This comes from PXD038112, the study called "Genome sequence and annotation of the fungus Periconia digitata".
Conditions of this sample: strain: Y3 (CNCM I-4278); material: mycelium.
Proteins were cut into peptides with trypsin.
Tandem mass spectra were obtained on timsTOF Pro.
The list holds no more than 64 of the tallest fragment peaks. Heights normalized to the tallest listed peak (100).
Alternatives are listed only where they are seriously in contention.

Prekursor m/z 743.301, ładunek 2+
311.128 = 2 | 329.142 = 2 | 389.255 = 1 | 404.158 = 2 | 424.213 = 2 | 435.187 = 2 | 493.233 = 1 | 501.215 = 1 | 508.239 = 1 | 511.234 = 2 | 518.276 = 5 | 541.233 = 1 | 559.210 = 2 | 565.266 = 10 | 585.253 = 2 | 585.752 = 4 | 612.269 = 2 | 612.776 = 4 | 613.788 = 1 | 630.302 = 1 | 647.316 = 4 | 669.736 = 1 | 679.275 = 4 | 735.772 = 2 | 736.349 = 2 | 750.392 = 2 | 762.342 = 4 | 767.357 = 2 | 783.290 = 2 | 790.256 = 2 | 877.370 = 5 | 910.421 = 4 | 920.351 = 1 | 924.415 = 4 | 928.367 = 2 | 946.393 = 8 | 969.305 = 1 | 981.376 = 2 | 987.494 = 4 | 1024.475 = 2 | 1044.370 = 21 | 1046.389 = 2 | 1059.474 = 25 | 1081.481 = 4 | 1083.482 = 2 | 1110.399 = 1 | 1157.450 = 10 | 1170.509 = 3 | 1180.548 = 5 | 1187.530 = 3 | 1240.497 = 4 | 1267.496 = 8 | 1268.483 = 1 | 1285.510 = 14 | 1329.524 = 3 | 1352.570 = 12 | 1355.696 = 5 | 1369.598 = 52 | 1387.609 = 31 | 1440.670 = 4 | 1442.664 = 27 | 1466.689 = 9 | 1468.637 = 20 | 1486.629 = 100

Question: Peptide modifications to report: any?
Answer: Yes. On the peptide: phosphorylation on S5.

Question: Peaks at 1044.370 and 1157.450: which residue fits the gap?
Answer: gap=113.080; residue=leucine or isoleucine (L/I); residue mass=113.084

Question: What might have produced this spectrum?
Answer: EAQLS[+79.9663]DDEEELK (secure, 99%)

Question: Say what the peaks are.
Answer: b3-H2O (311.128) | b3 (329.142) | b4-H2O (424.213) | int(EEEL) (501.215) | y4 (518.276) | y5 (647.316) | y6 (762.342) | y7 (877.370) | y8-H3PO4 (946.393) | y8 (1044.370) | y9-H3PO4 (1059.474) | y9 (1157.450) | y10-H3PO4 (1187.530) | y10-H2O (1267.496) | y10-NH3 (1268.483) | y10 (1285.510)

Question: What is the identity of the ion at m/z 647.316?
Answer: m/z: 647.316 | Ion: y5 | Description: the last 5 residues (EEELK), charge 1+